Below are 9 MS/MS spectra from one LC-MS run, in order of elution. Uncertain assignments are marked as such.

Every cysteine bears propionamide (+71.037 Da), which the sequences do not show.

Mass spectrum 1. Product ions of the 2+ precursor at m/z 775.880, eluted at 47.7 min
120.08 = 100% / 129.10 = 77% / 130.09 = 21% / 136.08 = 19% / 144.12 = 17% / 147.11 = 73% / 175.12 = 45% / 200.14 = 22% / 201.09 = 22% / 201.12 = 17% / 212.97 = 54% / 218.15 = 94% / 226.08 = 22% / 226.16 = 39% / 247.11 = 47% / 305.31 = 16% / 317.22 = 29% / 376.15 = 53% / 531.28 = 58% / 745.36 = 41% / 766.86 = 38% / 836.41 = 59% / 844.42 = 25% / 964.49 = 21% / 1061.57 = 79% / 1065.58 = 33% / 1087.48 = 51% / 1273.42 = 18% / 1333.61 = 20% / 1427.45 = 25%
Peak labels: 147.11 (y1 +K) | 218.15 (y2 +A) | 317.22 (y3 +V) | 836.41 (y8) | 1061.57 (y10 +PK) | 531.28 (y10(2+)) | 247.11 (b2 +(fo)-FA) | 376.15 (b3 +E) | 1333.61 (b12) | 129.10 (y1-H2O) | 130.09 (y1-NH3) | 200.14 (y2-H2O) | 201.12 (y2-NH3) | 766.86 (precursor-H2O(2+)) | 201.09 (int(AE)) | 226.16 (int(PK)) | 120.08 (F immonium)
Proposed peptide: (fo)-FAENPKGADEFVAK - 0.85; else anything else - 0.15
Modifications: formylation on the N-terminus
Theoretical neutral mass: 1549.7413 Da
Intensity explained: 69%
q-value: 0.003
Protein's organism: Bos taurus
Observed mass: 1549.745 Da

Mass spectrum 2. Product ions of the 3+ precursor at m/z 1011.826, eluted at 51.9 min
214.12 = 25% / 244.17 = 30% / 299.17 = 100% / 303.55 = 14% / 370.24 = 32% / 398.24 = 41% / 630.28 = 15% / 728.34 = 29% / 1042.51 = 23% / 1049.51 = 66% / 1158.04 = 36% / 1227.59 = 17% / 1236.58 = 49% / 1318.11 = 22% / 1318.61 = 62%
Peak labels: 244.17 (y2 +PK) | 728.34 (y6) | 1042.51 (y9 +GEK) | 1049.51 (y19(2+)) | 1236.58 (y23(2+)) | 1318.11 (y24(2+) +Y) | 299.17 (b3 +AIN) | 398.24 (b4 +V) | 1227.59 (y23-H2O(2+)) | 370.24 (a4) | 214.12 (int(NV)) | 1318.61 (y24(2+) iso1)
Proposed peptide: AINVYGTSEPSQESELTALGEKPEEEPK isolated at M+1 - 0.90
Modifications: none
Theoretical neutral mass: 3031.4510 Da
Intensity explained: 89%
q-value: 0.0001
Protein's organism: Bos taurus
Observed mass: 3032.456 Da (M+1 peak)

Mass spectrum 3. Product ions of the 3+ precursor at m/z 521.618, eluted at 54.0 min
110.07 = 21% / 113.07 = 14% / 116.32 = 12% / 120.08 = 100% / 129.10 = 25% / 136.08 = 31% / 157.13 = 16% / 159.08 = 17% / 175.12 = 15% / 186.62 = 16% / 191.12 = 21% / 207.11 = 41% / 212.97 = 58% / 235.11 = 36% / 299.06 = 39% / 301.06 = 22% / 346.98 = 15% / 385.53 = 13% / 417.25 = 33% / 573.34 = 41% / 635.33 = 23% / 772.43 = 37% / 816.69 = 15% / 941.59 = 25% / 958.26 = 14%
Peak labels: 175.12 (y1 +R) | 417.25 (y3 +LE) | 573.34 (y5 +GV) | 772.43 (y7 +AQ) | 235.11 (b2 +AY) | 207.11 (a2) | 136.08 (Y immonium)
Proposed peptide: AYVSVNGVAQGVLER isolated at M+1 - 0.90
Modifications: none
Theoretical neutral mass: 1560.8260 Da
Intensity explained: 33%
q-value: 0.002
Protein's organism: Bos taurus
Observed mass: 1561.832 Da (M+1 peak)

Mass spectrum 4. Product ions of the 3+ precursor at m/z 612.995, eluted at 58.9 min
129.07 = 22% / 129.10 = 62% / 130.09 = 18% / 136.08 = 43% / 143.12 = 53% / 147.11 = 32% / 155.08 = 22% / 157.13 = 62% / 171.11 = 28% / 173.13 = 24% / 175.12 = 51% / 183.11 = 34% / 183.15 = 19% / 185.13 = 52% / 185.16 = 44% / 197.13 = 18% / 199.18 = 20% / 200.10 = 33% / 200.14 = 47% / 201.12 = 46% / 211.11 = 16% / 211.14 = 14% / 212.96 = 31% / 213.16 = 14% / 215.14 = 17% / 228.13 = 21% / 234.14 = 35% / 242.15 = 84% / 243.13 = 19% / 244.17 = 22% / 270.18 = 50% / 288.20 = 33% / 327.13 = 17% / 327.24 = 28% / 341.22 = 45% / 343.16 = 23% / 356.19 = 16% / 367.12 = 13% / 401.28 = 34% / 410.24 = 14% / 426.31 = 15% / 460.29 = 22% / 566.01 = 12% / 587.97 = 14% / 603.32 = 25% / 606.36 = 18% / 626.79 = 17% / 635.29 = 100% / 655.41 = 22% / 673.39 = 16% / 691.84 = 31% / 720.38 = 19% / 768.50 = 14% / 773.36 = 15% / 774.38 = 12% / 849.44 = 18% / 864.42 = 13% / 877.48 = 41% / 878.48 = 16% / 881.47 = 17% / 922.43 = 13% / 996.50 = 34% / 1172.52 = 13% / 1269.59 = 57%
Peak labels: 147.11 (y1 +K) | 234.14 (y2 +S) | 773.36 (y6) | 1172.52 (y10) | 1269.59 (y11 +P) | 635.29 (y11(2+)) | 691.84 (y12(2+) +I) | 185.13 (b2 +LA) | 242.15 (b3 +G) | 129.10 (y1-H2O) | 130.09 (y1-NH3) | 626.79 (y11-NH3(2+)) | 157.13 (a2) | 270.18 (int(GIV)) | 327.13 (int(PND)) | 341.22 (int(AGIV))
Proposed peptide: LAGIVIPNDGLCHLDSK isolated at M+1 - 0.98
Modifications: only the fixed ones
Theoretical neutral mass: 1834.9611 Da
Intensity explained: 37%
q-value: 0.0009
Protein's organism: Bos taurus
Observed mass: 1835.963 Da (M+1 peak)

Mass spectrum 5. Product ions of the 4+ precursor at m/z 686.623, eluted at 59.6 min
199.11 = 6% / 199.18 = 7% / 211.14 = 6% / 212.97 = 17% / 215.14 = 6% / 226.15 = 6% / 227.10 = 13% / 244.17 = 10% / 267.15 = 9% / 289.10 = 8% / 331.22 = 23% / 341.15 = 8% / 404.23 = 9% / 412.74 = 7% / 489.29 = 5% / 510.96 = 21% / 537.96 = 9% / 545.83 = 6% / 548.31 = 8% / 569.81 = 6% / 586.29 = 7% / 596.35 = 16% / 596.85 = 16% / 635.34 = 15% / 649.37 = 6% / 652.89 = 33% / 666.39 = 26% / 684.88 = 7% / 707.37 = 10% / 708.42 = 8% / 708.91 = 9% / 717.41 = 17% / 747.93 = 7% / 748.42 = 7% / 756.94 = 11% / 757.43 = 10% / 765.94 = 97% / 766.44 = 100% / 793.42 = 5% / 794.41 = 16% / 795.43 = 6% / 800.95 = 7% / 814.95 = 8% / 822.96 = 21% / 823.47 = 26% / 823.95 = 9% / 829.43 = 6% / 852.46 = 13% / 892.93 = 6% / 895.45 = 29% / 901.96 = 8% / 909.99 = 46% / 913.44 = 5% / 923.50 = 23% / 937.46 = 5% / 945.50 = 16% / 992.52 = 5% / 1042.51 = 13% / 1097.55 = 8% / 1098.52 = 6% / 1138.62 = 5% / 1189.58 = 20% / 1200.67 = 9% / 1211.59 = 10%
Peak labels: 331.22 (y2 +RR) | 489.29 (y8(2+)) | 545.83 (y9(2+) +L) | 596.35 (y10(2+) +T) | 652.89 (y11(2+) +L) | 717.41 (y12(2+) +E) | 765.94 (y13(2+) +P) | 510.96 (y13(3+)) | 822.96 (y14(2+) +N) | 909.99 (y15(2+) +C) | 945.50 (y16(2+) +A) | 226.15 (b2 +KP) | 666.39 (b6) | 852.46 (b7 +W) | 923.50 (b8 +A) | 1097.55 (b9 +C) | 1211.59 (b10 +N) | 756.94 (y13-H2O(2+)) | 757.43 (y13-NH3(2+)) | 211.14 (b4-NH3(2+)) | 199.11 (int(PE-CO)) | 215.14 (int(LT)) | 227.10 (int(PE)) | 289.10 (int(CN)) | 341.15 (int(NPE)) | 596.85 (y10(2+) iso1) | 766.44 (y13(2+) iso1) | 823.47 (y14(2+) iso1)
Proposed peptide: KPLVNNWACNPELTLIAHLPDRR isolated at M+2 - 0.99
Modifications: only the fixed ones
Theoretical neutral mass: 2740.4595 Da
Intensity explained: 65%
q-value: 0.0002
Protein's organism: Bos taurus
Observed mass: 2742.463 Da (M+2 peak)

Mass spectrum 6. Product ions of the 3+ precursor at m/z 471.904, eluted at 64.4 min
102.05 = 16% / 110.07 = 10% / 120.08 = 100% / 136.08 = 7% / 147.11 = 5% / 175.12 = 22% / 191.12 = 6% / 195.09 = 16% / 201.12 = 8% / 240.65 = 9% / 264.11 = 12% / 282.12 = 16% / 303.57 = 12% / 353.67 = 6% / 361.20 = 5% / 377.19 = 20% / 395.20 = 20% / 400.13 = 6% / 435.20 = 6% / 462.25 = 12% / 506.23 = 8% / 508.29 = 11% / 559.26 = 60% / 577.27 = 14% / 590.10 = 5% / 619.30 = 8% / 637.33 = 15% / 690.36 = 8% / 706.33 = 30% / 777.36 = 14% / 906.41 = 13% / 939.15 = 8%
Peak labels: 175.12 (y1 +R) | 361.20 (y2 +W) | 462.25 (y3 +T) | 559.26 (y4 +D(-h2o)) | 706.33 (y5 +F) | 353.67 (y5(2+)) | 777.36 (y6 +A) | 906.41 (y7 +E) | 195.09 (b2 +GH) | 282.12 (b3 +S) | 395.20 (b4 +L) | 508.29 (b5 +I) | 637.33 (b6 +E) | 264.11 (b3-H2O) | 377.19 (b4-H2O) | 690.36 (b7-H2O) | 201.12 (int(SL)) | 102.05 (E immonium) | 110.07 (H immonium) | 120.08 (F immonium)
Proposed peptide: GHSLIEAFD(-h2o)TWR - 0.85; else anything else - 0.15
Modifications: dehydration on D9
Theoretical neutral mass: 1412.6837 Da
Intensity explained: 82%
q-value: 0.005
Protein's organism: Bos taurus
Observed mass: 1412.690 Da

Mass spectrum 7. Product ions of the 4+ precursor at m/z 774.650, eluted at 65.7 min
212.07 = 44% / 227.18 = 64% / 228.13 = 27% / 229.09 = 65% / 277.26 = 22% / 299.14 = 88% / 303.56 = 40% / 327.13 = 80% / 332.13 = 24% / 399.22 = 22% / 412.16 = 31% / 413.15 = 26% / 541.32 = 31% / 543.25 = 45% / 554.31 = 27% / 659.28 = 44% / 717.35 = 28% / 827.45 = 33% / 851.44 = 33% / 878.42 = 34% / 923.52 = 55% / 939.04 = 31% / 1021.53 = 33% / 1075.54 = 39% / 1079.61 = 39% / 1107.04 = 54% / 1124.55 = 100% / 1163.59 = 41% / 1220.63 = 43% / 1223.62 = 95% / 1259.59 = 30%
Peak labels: 923.52 (y8) | 1079.61 (y10 +GV) | 827.45 (y15(2+)) | 1107.04 (y21(2+)) | 1163.59 (y22(2+) +L) | 851.44 (y24(3+) +IL) | 229.09 (b2 +NN) | 543.25 (b5 +SNI) | 212.07 (b2-NH3) | 412.16 (b4-H2O) | 413.15 (b4-NH3) | 1124.55 (b11-NH3) | 227.18 (int(II)) | 228.13 (int(NI)) | 399.22 (int(LLGD))
Proposed peptide: NNSNIILLGDSQGDLKM(ox)ADGVANVEHILK isolated at M+1 - 0.90
Modifications: oxidation on M17
Theoretical neutral mass: 3093.5765 Da
Intensity explained: 50%
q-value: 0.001
Observed mass: 3094.571 Da (M+1 peak)

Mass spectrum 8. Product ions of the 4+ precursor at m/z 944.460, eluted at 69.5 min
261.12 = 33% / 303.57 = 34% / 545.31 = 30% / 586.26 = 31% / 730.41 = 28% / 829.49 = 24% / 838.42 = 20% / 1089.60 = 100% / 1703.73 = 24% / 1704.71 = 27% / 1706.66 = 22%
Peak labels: 730.41 (y7) | 829.49 (y8 +V) | 1089.60 (y10 +PY) | 545.31 (y10(2+)) | 838.42 (y15(2+)) | 1703.73 (b16) | 261.12 (int(LM(ox)))
Proposed peptide: YFNPIGAHASGCIGEDPQGIPN(deam)NLM(ox)PYVSQVAIGR isolated at M+1 - 0.25; else YFNPIGAHASGCIGEDPQGIPNN(deam)LM(ox)PYVSQVAIGR isolated at M+1 - 0.25; else YFNPIGAHASGCIGEDPQGIPNNLM(ox)PYVSQVAIGR isolated at M+2 - 0.05; else anything else - 0.45
Observed mass: 3773.811 Da (M+1 peak)

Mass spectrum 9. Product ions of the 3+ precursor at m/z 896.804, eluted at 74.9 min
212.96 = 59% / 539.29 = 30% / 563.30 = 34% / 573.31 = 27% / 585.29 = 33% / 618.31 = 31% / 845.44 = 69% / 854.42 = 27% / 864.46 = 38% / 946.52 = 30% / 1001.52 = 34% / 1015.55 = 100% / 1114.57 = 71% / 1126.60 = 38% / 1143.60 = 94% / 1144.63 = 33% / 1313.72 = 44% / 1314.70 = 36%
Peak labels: 618.31 (y5) | 845.44 (y7 +NL) | 1015.55 (y9 +GL) | 1143.60 (y10 +Q) | 1313.72 (y12 +GL) | 1114.57 (b10) | 563.30 (y10-H2O(2+))
Proposed peptide: KLSQTAEQDLIM(ox)GLQGLNLNLESR isolated at M+1 - 0.90
Modifications: oxidation on M12
Theoretical neutral mass: 2686.3960 Da
Intensity explained: 54%
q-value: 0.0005
Protein's organism: Bos taurus
Observed mass: 2687.390 Da (M+1 peak)

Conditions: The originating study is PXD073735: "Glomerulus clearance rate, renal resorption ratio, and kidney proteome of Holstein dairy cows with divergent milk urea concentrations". Organism of origin: Bos taurus. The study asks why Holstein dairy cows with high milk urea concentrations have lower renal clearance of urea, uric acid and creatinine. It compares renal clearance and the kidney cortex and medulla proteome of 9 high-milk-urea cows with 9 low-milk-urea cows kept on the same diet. The sample: strain: German Holstein; material: kidney cortex and medulla; medium: total mixed ration, 15% crude protein. Digestion of the proteins employed trypsin. Spectrometer: Q Exactive HF.